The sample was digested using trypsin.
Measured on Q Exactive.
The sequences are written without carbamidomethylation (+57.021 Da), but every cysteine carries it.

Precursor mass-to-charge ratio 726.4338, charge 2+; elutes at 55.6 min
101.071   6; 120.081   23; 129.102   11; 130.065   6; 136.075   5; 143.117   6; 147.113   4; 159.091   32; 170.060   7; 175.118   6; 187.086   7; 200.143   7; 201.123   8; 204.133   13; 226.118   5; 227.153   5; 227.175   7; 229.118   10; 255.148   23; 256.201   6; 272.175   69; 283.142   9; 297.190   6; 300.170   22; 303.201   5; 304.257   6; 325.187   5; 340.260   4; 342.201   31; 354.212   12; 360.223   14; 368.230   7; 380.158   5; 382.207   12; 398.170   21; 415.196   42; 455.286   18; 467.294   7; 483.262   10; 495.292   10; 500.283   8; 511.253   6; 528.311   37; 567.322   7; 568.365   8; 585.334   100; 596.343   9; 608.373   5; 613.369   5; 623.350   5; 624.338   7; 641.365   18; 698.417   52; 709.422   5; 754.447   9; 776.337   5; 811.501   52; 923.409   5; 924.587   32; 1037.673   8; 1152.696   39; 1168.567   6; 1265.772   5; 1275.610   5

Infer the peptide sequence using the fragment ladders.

The precursor's neutral mass is 1450.853 Da, given m/z 726.4338 and charge 2+.

Reading the y ions from the C-terminus, with water plus a proton (19.018) as the start:
y1 147.113: +128.095 = K
y2 204.133: +57.020 = G
y3 303.201: +99.068 = V
y4 360.223: +57.022 = G
y6 528.311: +168.088 = tentatively A + P, order unknown
y7 585.334: +57.023 = G
y8 698.417: +113.083 = L/I
y9 811.501: +113.084 = L/I
y10 924.587: +113.086 = L/I
y11 1037.673: +113.086 = L/I
y12 1152.696: +115.023 = D
y13 1265.772: +113.076 = L/I
Last y -> MH+ (whole peptide): 186.09 = W

b-ion ladder, read starting at the N-terminus, from a single proton (1.007):
b2 300.170: +299.163 = tentatively L/I + W, order unknown
b3 415.196: +115.026 = D
b5 641.365: +226.169 = perhaps L/I + L/I
b6 754.447: +113.082 = L/I

These singly charged ions give only part of the sequence: WLDLLLLG[168.088]GVGK. L = Leu or Ile.

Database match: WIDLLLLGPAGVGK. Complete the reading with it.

- PA: calculated 168.090, observed 168.088
Whole peptide: calculated 1450.855 Da, measured 1450.853.

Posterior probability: 99%
Fragment ions:
mz,ion
585.334,y7
272.175,a2
698.417,y8
811.501,y9
415.196,b3
1152.696,y12
528.311,y6
924.587,y10
159.091,W immonium
342.201,int(IDL)
300.170,b2
455.286,int(IDLL)
641.365,b5
360.223,y4
204.133,y2
382.207,int(PAGVG)
129.102,y1-H2O
229.118,int(ID)
754.447,b6
201.123,int(ID-CO)
1037.673,y11
227.175,int(LL)
303.201,y3
613.369,a5
1265.772,y13
623.350,b5-H2O
325.187,int(PAGV)
226.118,int(GPA)
340.260,int(LLL)
147.113,y1